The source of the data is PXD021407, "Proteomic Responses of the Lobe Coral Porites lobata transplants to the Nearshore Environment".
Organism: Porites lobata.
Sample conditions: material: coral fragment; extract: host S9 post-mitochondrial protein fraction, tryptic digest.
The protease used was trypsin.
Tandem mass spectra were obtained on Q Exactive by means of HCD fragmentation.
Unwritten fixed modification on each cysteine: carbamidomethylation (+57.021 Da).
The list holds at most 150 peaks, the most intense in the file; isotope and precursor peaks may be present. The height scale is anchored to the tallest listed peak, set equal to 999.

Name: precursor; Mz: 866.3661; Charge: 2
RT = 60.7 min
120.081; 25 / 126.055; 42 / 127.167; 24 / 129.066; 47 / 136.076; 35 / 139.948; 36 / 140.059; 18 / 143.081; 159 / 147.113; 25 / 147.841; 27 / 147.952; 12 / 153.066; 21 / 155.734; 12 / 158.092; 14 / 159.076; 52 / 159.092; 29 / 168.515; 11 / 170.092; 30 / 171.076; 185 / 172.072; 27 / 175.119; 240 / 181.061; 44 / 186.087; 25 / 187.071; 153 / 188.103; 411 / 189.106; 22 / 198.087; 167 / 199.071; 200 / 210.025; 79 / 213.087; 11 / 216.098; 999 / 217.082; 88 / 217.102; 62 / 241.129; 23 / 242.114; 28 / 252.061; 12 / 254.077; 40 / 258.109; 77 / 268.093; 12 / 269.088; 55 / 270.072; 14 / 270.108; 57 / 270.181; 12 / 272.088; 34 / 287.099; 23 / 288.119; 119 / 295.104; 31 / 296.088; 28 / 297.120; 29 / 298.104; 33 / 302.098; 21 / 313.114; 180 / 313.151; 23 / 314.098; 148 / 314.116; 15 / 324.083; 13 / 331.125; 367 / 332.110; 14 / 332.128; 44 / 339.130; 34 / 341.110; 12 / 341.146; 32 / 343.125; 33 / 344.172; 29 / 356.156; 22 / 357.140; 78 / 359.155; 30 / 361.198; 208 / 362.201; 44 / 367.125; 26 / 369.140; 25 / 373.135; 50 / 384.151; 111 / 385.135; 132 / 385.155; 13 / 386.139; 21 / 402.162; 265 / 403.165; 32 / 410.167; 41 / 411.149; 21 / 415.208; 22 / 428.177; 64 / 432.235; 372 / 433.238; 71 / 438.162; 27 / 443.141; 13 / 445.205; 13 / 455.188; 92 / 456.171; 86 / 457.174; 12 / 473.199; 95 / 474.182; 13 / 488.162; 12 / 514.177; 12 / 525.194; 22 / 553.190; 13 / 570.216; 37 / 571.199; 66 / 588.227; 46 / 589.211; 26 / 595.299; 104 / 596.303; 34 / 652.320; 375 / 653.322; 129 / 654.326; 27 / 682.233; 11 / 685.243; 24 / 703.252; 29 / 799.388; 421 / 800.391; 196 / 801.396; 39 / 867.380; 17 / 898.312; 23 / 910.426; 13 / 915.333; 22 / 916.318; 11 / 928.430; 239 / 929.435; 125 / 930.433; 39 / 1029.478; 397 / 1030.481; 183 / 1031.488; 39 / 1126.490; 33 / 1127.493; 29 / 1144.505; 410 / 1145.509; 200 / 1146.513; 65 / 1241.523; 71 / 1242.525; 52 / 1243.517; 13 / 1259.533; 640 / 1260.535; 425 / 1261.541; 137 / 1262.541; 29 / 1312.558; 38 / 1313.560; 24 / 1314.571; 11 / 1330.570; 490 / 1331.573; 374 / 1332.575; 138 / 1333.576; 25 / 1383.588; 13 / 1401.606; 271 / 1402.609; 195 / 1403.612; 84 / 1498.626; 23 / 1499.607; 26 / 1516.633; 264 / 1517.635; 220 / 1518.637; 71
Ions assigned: 120.081 [imm F], 136.076 [imm Y], 143.081 [internal AA], 158.092 [y1-NH3], 159.076 [internal DA-CO], 159.092 [imm W], 175.119 [y1], 187.071 [internal DA], 188.103 [a2], 189.106 [a2 iso1], 198.087 [b2-H2O], 199.071 [b2-NH3], 216.098 [b2], 217.082 [internal TD], 217.102 [b2 iso1], 258.109 [internal DAA], 270.108 [internal TDA-H2O], 288.119 [internal TDA], 302.098 [internal ADD], 313.114 [b3-H2O], 314.098 [b3-NH3], 314.116 [b3-H2O iso1], 331.125 [b3], 332.110 [internal DDT], 332.128 [b3 iso1], 344.172 [y2-NH3], 359.155 [internal TDAA], 361.198 [y2], 362.201 [y2 iso1], 373.135 [internal DAAD], 384.151 [b4-H2O], 385.135 [b4-NH3], 385.155 [b4-H2O iso1], 386.139 [b4-NH3 iso1], 402.162 [b4], 403.165 [b4 iso1], 415.208 [y3-NH3], 432.235 [y3], 433.238 [y3 iso1], 445.205 [a5], 455.188 [b5-H2O], 456.171 [b5-NH3], 457.174 [b5-NH3 iso1], 473.199 [b5], 570.216 [b6-H2O], 571.199 [b6-NH3], 588.227 [b6], 595.299 [y4], 596.303 [y4 iso1], 652.320 [y5], 653.322 [y5 iso1], 654.326 [y5 iso2], 685.243 [b7-H2O], 703.252 [b7], 799.388 [y6], 800.391 [y6 iso1], 801.396 [y6 iso2], 910.426 [y7-H2O], 915.333 [b9-H2O], 916.318 [b9-NH3], 928.430 [y7], 929.435 [y7 iso1], 930.433 [y7 iso2], 1029.478 [y8], 1030.481 [y8 iso1], 1031.488 [y8 iso2], 1126.490 [y9-H2O], 1127.493 [y9-H2O iso1], 1144.505 [y9], 1145.509 [y9 iso1], 1146.513 [y9 iso2], 1241.523 [y10-H2O], 1242.525 [y10-H2O iso1], 1259.533 [y10], 1260.535 [y10 iso1], 1261.541 [y10 iso2], 1262.541 [y10 iso3], 1312.558 [y11-H2O], 1313.560 [y11-H2O iso1], 1314.571 [y11-H2O iso2], 1330.570 [y11], 1331.573 [y11 iso1], 1332.575 [y11 iso2], 1333.576 [y11 iso3], 1383.588 [y12-H2O], 1401.606 [y12], 1402.609 [y12 iso1], 1403.612 [y12 iso2], 1498.626 [y13-H2O], 1499.607 [y13-NH3], 1516.633 [y13], 1517.635 [y13 iso1], 1518.637 [y13 iso2]
Plausible peptides:
#1 NTDAADDTEFGYAWR (prob. 99%)
Mods: none | Chemical formula: C75H102N20O28 | Matched intensity: 88% | Bonds covered: 13 of 14 | Source protein: Uncharacterized protein (PLOB_00033633, A0ABN8P0M1) | Protein positions: 1423-1437 | Organism: Porites lobata | Neutral mass: 1730.718 Da | Order not fixed by the main ion series: N1-T2